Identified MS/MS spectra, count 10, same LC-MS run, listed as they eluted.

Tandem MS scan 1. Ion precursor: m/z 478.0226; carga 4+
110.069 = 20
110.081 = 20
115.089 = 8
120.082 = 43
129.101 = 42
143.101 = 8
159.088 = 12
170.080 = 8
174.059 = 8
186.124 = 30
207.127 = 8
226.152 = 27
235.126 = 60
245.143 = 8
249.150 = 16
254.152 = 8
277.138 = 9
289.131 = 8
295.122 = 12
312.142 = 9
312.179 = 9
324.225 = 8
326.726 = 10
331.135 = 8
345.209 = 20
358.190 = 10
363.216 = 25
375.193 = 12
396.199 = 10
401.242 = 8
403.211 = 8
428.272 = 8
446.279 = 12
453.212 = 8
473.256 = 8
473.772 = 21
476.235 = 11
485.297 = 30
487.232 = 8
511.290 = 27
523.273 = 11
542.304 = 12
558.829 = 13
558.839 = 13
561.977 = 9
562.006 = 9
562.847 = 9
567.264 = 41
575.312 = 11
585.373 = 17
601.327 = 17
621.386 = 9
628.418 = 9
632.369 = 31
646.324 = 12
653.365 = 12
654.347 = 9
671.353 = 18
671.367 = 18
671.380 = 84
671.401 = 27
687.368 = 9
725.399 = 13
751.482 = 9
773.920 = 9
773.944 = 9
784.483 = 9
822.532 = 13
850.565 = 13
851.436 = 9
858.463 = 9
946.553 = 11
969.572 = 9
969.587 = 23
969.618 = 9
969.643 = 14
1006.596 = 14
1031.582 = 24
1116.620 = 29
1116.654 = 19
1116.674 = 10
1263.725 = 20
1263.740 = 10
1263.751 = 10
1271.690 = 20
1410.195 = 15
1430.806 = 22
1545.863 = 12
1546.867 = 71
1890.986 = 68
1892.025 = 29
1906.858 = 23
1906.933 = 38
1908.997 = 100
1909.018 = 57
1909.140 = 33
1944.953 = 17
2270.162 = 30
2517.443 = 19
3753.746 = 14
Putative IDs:
#1 KPHPWFFGKIPRAKAE | firm, 99%
Matched intensity: 28%; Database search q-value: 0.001; Organism: Homo sapiens; Precursor neutral mass: 1908.061 Da
Interpreted peaks:
y6	671.380
y7	784.483
y9	969.587
y9(2+)	485.297
y10	1116.654
y10(2+)	558.829
y11	1263.725
y11(2+)	632.369
y12(2+)	725.399
y13	1546.867
y13(2+)	773.920
y14(3+)	561.977
b2	226.152
b3	363.216
y6-18	653.365
y6-17	654.347
b3-18	345.209
b13-17	1545.863
precursor-17(4+)	473.772
internal FGKI	446.279
Imm-H	110.069
Imm-F	120.082

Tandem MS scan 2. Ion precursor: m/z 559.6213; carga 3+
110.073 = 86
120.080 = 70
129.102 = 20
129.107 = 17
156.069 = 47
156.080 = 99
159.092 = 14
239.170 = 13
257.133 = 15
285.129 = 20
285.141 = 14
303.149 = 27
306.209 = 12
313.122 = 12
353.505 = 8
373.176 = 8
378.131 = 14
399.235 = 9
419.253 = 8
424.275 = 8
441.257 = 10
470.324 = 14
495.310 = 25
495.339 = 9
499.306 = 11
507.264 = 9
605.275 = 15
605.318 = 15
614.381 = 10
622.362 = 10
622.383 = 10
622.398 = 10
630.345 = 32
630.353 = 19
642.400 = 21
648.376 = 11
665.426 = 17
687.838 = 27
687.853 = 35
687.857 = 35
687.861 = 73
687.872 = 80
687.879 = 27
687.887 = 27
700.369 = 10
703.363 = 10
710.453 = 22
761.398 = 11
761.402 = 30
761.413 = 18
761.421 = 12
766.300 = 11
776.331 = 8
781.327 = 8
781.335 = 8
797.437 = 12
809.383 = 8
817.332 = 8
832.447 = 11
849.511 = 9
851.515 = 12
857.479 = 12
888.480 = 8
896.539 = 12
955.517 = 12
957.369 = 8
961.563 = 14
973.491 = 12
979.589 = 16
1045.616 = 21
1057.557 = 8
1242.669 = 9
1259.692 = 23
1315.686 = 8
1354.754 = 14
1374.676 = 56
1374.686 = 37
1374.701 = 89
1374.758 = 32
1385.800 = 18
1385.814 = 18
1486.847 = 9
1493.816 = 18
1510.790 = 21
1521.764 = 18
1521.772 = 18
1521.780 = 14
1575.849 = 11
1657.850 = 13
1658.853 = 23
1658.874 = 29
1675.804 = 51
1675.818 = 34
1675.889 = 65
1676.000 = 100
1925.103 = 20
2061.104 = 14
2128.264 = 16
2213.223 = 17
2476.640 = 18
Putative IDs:
#1 RVRGAVASVTFDDFH | firm, 99%
Matched intensity: 24%; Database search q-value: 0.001; Organism: Homo sapiens; Precursor neutral mass: 1675.842 Da
Interpreted peaks:
y2	303.149
y6	781.327
b7	710.453
b8(2+)	399.235
b9	896.539
b10(2+)	499.306
b12	1259.692
b12(2+)	630.345
b13	1374.701
b13(2+)	687.861
b14	1521.780
b14(2+)	761.398
b2-17(2+)	120.080
b6-17	622.383
b10-18	979.589
b12-17	1242.669
internal FDD	378.131
Imm-H	110.073

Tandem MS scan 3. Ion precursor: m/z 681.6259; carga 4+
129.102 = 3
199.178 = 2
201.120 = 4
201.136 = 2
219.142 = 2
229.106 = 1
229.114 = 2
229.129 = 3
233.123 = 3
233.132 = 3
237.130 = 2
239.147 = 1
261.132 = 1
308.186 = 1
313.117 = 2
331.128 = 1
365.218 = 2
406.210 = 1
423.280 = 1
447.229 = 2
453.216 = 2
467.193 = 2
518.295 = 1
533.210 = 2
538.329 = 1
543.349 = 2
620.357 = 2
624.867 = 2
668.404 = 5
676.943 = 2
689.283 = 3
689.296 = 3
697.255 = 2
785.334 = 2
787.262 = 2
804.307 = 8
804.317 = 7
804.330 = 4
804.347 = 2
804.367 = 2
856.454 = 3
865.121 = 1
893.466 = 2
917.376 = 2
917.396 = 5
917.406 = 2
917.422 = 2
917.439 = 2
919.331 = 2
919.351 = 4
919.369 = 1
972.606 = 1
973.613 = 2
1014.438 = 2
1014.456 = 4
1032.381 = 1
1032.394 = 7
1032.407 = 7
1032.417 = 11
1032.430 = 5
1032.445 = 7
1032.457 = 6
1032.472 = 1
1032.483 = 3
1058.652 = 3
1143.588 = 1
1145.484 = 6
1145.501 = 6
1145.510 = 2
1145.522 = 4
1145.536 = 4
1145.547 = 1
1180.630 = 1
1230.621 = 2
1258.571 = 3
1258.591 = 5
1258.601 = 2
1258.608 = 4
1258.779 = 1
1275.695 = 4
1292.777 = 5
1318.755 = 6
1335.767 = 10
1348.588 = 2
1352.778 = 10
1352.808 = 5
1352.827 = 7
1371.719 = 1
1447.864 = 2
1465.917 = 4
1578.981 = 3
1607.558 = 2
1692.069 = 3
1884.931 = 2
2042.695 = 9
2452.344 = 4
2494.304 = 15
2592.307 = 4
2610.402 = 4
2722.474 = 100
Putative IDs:
#1 LDSGASRDDDLLLPYPRARARLPR | good, 90%
Matched intensity: 16%; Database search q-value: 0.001; Organism: Homo sapiens; Precursor neutral mass: 2722.474 Da
Interpreted peaks:
y11	1352.808
y13	1578.981
y14	1692.069
y23	2610.402
b2	229.114
b9	917.396
b10	1032.417
b11	1145.510
b12	1258.591
b17	1884.931
b22	2452.344
y9-17(2+)	538.329
y11-17	1335.767
y11-17(2+)	668.404
b8-17	785.334
a2	201.120

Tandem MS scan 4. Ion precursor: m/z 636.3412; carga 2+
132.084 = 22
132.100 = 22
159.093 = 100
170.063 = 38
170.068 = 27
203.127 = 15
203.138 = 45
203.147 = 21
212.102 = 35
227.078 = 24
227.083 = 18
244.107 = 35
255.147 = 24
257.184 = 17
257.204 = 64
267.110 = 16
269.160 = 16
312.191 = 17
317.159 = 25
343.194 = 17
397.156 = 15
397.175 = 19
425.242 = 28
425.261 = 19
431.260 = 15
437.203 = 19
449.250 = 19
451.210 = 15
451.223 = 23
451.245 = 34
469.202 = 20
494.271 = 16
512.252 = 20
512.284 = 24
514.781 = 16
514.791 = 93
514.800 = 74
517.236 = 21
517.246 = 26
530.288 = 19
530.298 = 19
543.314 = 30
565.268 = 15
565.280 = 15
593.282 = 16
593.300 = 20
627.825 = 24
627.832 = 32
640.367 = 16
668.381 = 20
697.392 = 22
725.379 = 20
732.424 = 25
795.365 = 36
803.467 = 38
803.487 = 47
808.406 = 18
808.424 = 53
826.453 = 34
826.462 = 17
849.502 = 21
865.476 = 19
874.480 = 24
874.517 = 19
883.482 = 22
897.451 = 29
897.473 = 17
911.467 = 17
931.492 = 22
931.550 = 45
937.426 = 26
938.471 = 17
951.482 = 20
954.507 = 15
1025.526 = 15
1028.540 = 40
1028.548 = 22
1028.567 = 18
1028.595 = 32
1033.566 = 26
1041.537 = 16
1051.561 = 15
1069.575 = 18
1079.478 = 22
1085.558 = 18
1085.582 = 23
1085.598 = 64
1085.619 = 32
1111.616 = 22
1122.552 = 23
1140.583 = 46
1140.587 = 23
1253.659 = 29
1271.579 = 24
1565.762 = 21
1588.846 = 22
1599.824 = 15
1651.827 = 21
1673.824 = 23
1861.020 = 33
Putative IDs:
#1 WGPGAAKSGVGTAL | firm, 99%
Matched intensity: 27%; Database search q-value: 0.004; Organism: Homo sapiens; Precursor neutral mass: 1270.668 Da
Interpreted peaks:
y1	132.100
y2	203.138
y8	732.424
y9	803.467
y12	1028.567
y12(2+)	514.791
y13	1085.598
b2	244.107
b10	911.467
b13	1140.583
y4-18	343.194
b5-18	451.210
b9-17	795.365
b11-17	951.482
b13-18	1122.552
a10	883.482
precursor-17(2+)	627.825
internal GPG	212.102
internal PGAAKS	512.284
Imm-W	159.093

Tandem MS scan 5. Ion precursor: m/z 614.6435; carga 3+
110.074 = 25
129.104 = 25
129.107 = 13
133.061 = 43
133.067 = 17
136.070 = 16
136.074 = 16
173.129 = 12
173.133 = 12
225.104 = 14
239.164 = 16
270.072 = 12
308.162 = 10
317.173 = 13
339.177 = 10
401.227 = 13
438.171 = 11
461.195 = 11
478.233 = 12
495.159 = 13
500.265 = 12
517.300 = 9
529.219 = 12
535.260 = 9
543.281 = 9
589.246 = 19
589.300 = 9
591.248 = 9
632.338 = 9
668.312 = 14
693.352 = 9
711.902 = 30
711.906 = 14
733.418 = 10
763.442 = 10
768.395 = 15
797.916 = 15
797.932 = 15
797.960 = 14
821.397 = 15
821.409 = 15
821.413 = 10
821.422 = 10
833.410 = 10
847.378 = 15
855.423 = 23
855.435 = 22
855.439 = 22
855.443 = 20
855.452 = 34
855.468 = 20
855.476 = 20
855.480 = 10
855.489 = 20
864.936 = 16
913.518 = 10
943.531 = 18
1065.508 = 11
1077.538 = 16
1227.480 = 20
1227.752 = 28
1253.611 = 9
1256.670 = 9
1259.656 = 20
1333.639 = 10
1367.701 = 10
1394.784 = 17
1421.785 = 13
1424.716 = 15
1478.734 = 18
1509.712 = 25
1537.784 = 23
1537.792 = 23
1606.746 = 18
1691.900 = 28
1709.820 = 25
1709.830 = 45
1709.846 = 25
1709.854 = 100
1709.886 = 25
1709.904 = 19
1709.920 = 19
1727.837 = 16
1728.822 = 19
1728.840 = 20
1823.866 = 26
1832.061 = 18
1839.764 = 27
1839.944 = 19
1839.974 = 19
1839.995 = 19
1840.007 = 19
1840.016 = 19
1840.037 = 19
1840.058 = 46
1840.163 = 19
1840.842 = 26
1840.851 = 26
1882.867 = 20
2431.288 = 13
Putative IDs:
#1 LSYTRFSLARQVDGDN | firm, 99%
Matched intensity: 18%; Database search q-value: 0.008; Organism: Homo sapiens; Precursor neutral mass: 1840.909 Da
Interpreted peaks:
y1	133.061
y13	1478.734
y14(2+)	821.397
y15	1728.822
b6	768.395
b7	855.435
b12(2+)	711.902
b13	1537.792
b14(2+)	797.916
b15	1709.854
a2	173.129
Imm-Y	136.074

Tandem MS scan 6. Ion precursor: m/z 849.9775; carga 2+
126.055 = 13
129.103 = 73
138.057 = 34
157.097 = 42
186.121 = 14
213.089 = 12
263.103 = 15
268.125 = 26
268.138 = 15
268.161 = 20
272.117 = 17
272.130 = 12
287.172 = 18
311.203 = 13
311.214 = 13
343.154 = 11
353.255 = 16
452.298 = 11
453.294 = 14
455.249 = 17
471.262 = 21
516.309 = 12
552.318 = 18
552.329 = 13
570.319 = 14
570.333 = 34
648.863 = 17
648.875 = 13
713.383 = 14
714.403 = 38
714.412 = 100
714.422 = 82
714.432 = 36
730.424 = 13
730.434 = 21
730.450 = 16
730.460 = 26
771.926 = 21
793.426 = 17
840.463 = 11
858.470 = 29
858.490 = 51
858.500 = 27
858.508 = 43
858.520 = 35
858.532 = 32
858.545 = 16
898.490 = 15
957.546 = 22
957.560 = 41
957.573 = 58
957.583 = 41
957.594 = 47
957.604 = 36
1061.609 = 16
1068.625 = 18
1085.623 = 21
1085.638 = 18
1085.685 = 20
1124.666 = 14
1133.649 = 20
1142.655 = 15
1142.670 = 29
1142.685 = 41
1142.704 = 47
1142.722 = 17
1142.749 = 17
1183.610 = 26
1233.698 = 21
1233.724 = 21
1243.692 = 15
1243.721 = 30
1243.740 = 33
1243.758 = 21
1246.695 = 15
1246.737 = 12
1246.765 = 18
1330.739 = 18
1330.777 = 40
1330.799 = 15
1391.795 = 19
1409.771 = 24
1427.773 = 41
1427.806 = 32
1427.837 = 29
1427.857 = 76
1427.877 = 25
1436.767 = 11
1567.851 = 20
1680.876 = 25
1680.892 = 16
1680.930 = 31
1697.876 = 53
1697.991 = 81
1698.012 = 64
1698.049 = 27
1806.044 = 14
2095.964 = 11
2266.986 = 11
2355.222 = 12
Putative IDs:
#1 GVDPSTGKVQLTRDII | firm, 99%
Matched intensity: 24%; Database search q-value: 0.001; Organism: Homo sapiens; Precursor neutral mass: 1697.940 Da
Interpreted peaks:
y4	516.309
y6	730.450
y7	858.508
y8	957.573
y9	1085.685
y10	1142.685
y11	1243.740
y12	1330.777
y13	1427.837
y13(2+)	714.412
y14(2+)	771.926
b2	157.097
b12	1183.610
b15	1567.851
y9-17	1068.625
y10-18	1124.666
b14-18	1436.767
a2	129.103
internal TGK	287.172

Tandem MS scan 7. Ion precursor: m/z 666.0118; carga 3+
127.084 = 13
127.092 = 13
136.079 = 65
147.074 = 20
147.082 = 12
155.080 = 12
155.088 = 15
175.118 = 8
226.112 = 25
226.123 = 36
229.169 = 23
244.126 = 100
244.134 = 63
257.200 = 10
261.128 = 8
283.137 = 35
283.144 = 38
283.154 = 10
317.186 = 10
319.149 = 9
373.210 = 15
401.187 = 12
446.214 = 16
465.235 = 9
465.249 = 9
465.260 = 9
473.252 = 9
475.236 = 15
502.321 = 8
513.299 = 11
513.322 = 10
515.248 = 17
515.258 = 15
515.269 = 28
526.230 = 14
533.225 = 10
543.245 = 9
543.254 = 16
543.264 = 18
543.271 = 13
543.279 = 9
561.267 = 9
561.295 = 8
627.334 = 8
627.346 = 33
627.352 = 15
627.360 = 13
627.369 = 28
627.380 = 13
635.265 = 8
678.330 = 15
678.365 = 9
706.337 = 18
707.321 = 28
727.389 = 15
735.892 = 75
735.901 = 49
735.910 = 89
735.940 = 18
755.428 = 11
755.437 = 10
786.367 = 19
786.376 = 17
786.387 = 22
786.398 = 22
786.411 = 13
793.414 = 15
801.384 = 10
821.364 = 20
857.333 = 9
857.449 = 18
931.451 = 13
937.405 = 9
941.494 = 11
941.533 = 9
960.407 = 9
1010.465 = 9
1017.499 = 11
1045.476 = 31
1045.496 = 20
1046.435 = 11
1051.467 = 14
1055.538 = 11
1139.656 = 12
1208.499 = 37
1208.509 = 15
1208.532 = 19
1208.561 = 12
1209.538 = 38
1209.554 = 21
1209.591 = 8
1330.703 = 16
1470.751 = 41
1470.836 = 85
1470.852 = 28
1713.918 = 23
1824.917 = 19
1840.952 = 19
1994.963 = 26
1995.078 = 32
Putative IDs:
#1 GPQQDPRLYWQGGPALGR | good, 90%
Matched intensity: 12%; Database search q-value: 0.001; Organism: Homo sapiens; Precursor neutral mass: 1995.014 Da
Interpreted peaks:
y1	175.118
y5	513.322
y7	627.360
y8	755.428
y9	941.494
y13(2+)	735.901
y14(2+)	793.414
y15(2+)	857.449
b2	155.080
b3	283.137
b5	526.230
b9	1055.538
y13-17(2+)	727.389
y16-17	1824.917

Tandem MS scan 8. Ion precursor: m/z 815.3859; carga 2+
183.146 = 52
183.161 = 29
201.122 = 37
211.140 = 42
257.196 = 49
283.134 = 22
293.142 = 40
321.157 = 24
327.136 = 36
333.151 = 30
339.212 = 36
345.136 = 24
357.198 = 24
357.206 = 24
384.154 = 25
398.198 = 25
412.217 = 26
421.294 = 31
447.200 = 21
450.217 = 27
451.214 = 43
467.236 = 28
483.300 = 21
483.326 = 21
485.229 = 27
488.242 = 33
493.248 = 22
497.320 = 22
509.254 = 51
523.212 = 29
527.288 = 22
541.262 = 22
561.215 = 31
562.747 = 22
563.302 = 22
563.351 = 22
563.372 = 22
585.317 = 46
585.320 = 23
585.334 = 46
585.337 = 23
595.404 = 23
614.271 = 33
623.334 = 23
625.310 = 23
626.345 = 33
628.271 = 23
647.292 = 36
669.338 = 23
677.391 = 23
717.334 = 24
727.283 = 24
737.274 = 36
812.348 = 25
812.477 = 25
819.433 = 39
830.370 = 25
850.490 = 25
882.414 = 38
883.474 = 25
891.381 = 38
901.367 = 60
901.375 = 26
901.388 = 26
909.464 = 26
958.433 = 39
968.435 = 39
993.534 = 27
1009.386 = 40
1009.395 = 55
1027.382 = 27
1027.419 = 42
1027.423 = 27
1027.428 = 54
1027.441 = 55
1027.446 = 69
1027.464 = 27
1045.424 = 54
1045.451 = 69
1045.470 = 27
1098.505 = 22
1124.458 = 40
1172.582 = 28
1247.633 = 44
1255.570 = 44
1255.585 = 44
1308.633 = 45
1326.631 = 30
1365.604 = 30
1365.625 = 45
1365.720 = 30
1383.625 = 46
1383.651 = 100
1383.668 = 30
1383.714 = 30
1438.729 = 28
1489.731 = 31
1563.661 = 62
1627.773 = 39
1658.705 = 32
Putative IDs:
#1 SPGGVSESEAGSPLAGLD | good, 90%
Matched intensity: 15%; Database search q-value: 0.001; Organism: Homo sapiens; Precursor neutral mass: 1628.757 Da
Interpreted peaks:
y6	585.320
b5	398.198
b6	485.229
b7	614.271
b10	901.388
b12	1045.451
b14	1255.585
b15	1326.631
b16	1383.651
b9-18	812.348
b12-18	1027.428
b16-18	1365.625

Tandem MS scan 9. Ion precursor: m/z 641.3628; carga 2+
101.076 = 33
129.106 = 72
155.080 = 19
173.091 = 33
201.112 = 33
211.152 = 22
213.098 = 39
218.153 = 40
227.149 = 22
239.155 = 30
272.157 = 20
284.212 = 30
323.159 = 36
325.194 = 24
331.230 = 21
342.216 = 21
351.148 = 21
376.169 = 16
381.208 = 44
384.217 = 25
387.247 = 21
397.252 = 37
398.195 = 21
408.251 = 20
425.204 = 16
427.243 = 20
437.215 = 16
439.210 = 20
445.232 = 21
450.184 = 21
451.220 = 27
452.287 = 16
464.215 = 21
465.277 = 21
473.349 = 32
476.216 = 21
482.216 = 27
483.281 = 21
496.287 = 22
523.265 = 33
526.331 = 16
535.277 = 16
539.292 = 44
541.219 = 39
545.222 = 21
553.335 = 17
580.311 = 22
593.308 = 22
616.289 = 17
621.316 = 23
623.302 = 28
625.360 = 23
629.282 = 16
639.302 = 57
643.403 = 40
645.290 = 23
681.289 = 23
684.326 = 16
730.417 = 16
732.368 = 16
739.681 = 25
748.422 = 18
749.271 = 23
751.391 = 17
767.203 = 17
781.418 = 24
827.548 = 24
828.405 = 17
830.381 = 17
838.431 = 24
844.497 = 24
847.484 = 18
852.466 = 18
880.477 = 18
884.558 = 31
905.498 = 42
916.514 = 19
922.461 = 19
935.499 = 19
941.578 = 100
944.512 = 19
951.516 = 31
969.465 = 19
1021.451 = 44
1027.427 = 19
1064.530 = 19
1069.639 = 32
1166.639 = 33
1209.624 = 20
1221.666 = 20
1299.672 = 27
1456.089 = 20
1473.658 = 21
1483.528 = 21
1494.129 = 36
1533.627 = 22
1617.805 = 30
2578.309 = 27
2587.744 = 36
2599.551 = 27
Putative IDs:
#1 DPQGGLAGIAAIKA | good, 90%
Matched intensity: 13%; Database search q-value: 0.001; Organism: Homo sapiens; Precursor neutral mass: 1280.711 Da
Interpreted peaks:
y2	218.153
y3	331.230
y7	643.403
y9	827.548
y10	884.558
y11	941.578
y12	1069.639
b7	639.302

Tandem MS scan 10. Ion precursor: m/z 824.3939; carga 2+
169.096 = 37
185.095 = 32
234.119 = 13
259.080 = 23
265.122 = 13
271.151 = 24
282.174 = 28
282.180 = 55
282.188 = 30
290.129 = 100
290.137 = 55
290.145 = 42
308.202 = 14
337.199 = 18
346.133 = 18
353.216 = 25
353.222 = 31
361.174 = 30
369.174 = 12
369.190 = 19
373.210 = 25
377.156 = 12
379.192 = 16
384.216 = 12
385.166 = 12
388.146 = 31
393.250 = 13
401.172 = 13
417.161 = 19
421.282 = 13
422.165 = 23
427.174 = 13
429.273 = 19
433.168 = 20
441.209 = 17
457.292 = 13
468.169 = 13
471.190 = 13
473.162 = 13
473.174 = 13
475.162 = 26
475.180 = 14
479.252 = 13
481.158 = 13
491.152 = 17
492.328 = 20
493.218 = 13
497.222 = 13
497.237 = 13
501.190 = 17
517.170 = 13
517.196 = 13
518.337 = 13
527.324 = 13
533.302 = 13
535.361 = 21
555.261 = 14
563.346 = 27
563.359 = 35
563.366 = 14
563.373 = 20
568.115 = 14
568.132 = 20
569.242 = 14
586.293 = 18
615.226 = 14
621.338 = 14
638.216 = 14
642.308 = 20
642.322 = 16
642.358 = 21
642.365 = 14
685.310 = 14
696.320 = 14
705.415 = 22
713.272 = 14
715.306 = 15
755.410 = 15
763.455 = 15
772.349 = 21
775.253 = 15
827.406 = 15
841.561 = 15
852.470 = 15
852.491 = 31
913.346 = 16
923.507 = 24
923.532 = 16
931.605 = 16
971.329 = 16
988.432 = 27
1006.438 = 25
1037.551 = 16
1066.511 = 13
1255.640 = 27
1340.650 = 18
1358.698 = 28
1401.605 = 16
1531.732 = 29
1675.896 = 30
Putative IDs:
#1 SEEEYSAPLPALAPSS | good, 90%
Matched intensity: 13%; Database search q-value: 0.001; Organism: Homo sapiens; Precursor neutral mass: 1646.773 Da
Interpreted peaks:
y3	290.137
y4	361.174
y7	642.358
y9	852.491
y10	923.532
b3	346.133
b4	475.162
b9	1006.438
b9-18	988.432
b13-18	1340.650

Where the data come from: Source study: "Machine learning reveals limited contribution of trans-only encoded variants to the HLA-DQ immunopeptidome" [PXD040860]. The biological source of the sample is Homo sapiens. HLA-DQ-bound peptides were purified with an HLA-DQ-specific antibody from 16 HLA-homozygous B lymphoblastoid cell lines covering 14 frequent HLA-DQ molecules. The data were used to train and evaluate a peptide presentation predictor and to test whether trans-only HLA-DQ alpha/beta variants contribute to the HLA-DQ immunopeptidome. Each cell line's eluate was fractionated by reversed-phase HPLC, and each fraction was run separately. HLA-DQ affinity purification with SPVL3 antibody from cell pellets, acid elution, offline C18 RP-HPLC fractionation at pH 2 (2-min fractions), with iRT peptides added; nanoLC C18 gradient, TripleTOF 5600, positive mode IDA with CID. Sample preparation did not include digestion with a protease. Mass spectrometer used: TripleTOF 5600.